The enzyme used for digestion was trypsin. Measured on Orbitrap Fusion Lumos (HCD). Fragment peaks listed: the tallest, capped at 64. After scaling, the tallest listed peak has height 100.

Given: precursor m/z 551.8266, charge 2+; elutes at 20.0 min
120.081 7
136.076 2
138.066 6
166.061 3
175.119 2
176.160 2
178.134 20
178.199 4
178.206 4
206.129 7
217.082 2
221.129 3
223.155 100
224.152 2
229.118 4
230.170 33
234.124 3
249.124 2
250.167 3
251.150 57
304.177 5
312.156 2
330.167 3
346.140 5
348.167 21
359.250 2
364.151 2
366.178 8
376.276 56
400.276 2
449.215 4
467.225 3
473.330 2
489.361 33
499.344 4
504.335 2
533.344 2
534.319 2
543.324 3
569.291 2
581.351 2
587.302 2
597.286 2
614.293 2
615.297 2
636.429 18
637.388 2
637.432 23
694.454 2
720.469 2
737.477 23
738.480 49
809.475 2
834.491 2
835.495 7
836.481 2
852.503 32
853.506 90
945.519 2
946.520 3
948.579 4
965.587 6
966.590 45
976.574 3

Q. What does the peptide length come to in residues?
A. A total of 7 residues.

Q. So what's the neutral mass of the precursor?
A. In daltons, 1101.639, from (m/z − 1.00728) × 2.

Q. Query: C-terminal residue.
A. Lysine (K).

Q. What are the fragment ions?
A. 376.276 [y1], 489.361 [y2], 636.429 [y3], 737.477 [y4], 852.503 [y5], 965.587 [y6], 251.150 [b2], 366.178 [b3], 467.225 [b4], 614.293 [b5], 359.250 [y1-NH3], 834.491 [y5-H2O], 348.167 [b3-H2O], 449.215 [b4-H2O], 223.155 [a2], 217.082 [internal DT], 221.129 [internal TF-CO], 229.118 [internal LD], 249.124 [internal TF], 312.156 [internal LDT-H2O], 330.167 [internal LDT], 346.140 [internal DTF-H2O], 364.151 [internal DTF], 120.081 [imm(F)], 230.170 [tag ion]

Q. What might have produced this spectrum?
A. HLDTFLK[+229.1629]
Estimated probability: 99%

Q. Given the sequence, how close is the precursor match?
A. From the calculated m/z, 551.8265, an error of +0.1 ppm follows.

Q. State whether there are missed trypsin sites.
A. It has none.